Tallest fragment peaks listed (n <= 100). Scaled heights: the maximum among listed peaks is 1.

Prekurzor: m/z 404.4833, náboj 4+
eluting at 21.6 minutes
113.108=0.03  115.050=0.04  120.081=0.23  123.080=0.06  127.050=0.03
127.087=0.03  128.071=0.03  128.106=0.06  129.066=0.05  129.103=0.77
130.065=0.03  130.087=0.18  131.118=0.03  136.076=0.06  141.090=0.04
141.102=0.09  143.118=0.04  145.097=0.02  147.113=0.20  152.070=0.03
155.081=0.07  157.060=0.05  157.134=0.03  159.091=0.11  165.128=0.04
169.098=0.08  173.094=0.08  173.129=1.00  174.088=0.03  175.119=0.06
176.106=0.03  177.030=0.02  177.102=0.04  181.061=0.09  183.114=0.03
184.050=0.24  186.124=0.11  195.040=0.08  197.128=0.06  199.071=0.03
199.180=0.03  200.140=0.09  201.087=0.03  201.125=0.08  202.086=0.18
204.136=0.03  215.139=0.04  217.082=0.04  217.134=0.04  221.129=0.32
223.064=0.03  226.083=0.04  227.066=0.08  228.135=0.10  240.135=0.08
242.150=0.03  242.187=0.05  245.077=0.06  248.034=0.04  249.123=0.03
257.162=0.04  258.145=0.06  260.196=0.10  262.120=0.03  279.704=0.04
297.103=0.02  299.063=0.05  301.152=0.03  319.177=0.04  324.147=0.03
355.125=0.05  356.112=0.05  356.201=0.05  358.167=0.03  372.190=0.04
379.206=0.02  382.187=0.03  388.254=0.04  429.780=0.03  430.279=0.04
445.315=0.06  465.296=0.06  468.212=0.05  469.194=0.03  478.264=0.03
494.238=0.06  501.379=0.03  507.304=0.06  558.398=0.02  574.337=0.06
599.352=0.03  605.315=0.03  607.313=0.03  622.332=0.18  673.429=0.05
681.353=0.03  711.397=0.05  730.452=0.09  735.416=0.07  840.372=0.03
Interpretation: SLQDEIAKGDIK[Carbamidomethyl]LK
Confidence: strong, 90%
Other contenders: none in contention
PTMs: carbamidomethylation on K12
Molecular formula: C70H123N19O24
Calculated mass: 1613.8988 Da
Error: +3.2 ppm
Backbone bonds with an ion: 9 of 13
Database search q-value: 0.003
Protein match: OmpA-like domain-containing protein (NITMOv2_2507, A0A0K2GD97)
Protein's organism: Nitrospira moscoviensis
Neutral mass: 1613.904 Da
Residues whose order the peaks leave open: S1-L2, Q3-I6
Peak annotations: 147.113 is y1, 260.196 is y2, 445.315 is y3, 558.398 is y4, 279.704 is y4²⁺, 673.429 is y5, 730.452 is y6, 429.780 is y7²⁺, 465.296 is y8²⁺, 201.125 is b2, 129.103 is y1-H2O, 130.087 is y1-NH3, 242.187 is y2-H2O, 183.114 is b2-H2O, 173.129 is a2, 257.162 is int AKG, 301.152 is int KGD, 372.190 is int AKGD

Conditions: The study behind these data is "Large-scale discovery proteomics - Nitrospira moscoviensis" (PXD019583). The sample comes from Nitrospira moscoviensis. The sample: strain: M-1; genome: NZ_CP011801.1; material: cells; medium: NOB mineral salts medium with nitrite; setting: membrane bioreactor, steady state; extract: membrane protein fraction (DDM solubilised). The protein sample was treated with trypsin for digestion. The instrument was Q Exactive.